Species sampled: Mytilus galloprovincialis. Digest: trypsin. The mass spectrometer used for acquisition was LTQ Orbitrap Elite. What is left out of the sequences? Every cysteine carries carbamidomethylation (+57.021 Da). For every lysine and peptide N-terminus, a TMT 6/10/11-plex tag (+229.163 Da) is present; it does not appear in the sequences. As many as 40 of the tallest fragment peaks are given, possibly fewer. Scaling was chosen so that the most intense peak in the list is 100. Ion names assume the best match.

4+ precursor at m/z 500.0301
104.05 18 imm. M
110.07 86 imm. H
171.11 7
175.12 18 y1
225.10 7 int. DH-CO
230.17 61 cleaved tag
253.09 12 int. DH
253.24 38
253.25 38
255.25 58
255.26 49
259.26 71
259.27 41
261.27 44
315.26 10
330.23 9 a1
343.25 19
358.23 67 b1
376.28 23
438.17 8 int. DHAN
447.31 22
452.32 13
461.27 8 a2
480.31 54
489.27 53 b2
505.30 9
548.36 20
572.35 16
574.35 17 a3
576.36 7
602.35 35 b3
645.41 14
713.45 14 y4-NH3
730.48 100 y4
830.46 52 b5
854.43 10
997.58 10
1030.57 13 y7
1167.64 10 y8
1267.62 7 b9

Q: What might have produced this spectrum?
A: QMLLDHANDPTKR - 0.99

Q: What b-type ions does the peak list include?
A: b1, b2, b3, b5 and b9.